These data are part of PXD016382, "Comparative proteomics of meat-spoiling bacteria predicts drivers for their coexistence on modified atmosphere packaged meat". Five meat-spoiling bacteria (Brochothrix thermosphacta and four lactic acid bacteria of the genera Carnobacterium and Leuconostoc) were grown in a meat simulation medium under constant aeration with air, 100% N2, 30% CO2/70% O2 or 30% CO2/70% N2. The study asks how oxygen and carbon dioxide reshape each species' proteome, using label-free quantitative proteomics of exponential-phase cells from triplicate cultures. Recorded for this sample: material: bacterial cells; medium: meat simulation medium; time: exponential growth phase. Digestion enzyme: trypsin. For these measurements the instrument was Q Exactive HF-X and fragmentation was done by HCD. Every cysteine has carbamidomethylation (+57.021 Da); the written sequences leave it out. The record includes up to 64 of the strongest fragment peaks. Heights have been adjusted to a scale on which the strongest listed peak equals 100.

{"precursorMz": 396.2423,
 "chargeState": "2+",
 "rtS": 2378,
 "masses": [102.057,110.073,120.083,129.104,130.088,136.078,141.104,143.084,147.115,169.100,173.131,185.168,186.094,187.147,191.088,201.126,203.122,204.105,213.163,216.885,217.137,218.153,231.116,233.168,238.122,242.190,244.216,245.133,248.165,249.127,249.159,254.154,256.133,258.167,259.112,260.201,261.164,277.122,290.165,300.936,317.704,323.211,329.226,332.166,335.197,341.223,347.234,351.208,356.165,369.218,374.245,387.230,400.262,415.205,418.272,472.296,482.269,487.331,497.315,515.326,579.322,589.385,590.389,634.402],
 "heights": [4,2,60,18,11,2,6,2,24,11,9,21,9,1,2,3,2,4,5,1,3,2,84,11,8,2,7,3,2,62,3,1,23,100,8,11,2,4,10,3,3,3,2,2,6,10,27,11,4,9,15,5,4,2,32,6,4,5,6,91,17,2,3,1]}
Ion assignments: 147.115 y1, 248.165 y2, 335.197 y3, 482.269 y4, 579.322 y5, 290.165 y5(2+), 213.163 b2, 129.104 y1-H2O, 130.088 y1-NH3, 185.168 a2, 332.166 internal-PFS, 120.083 immonium F
Best match: IVPFSTK [0.95]
Mods: none; Theoretical neutral mass: 790.4589 Da; Bonds covered: 5 of 6; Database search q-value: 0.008; Species: Brochothrix thermosphacta; Precursor neutral mass: 790.470 Da